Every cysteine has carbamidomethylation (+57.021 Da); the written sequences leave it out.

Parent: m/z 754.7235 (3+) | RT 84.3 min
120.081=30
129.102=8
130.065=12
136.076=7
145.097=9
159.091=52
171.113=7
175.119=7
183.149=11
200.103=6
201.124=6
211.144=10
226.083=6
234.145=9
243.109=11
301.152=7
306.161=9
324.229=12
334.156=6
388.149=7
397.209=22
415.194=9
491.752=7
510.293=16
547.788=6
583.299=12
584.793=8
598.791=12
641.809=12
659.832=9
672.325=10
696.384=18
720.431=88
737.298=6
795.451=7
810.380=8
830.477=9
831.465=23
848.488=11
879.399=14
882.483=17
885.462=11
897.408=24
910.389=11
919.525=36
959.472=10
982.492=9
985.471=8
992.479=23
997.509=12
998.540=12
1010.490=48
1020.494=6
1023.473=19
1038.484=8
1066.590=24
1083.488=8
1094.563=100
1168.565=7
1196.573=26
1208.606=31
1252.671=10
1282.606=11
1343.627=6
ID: LGATQSHDSIWFAQPIIYSK (99%)
Chemical formula: C105H156N26O30
Calculated monoisotopic mass: 2261.1481 Da
Error: +0.3 ppm
Matched intensity: 58%
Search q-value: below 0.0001
Precursor neutral mass: 2261.149 Da
Residues the ladder does not order: L1-G2, A3-D8, P15-I16, S19-K20
Peak identities:
ion	m/z
y2 +SK	234.145
y3 +Y	397.209
y4 +I	510.293
y6 +PI	720.431
y7 +Q	848.488
y8 +A	919.525
y9 +F	1066.590
y10 +W	1252.671
b2 +LG	171.113
b8	810.380
b9 +S	897.408
b10 +I	1010.490
b11 +W	1196.573
b11^2	598.791
b12 +F	1343.627
b12^2	672.325
y1-H2O	129.102
y7-H2O	830.477
y7-NH3	831.465
b9-H2O	879.399
b10-H2O	992.479
a10	982.492
internal PI-CO	183.149
internal AQ	200.103
internal SI	201.124
internal PI	211.144
internal WF-CO	306.161
internal PII	324.229
internal WF	334.156
F immonium	120.081
Y immonium	136.076
W immonium	159.091
Further peaks fit a co-eluting peptide: TAQNPDSVINFFR [z=2] - y1 175.119, b3 301.152, b4 415.194, y4 583.299, y5 696.384, y6 795.451, y7 882.483, y8 997.509, y9 1094.563, y10 1208.606

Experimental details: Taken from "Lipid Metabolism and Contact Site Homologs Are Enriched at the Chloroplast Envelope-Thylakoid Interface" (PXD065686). The sample is from Lathyrus oleraceus. Recorded for this sample: material: chloroplast membrane fraction; extract: sucrose gradient membrane fraction, in-gel tryptic digest. The enzyme used for digestion was trypsin. The mass spectrometer was Orbitrap Eclipse.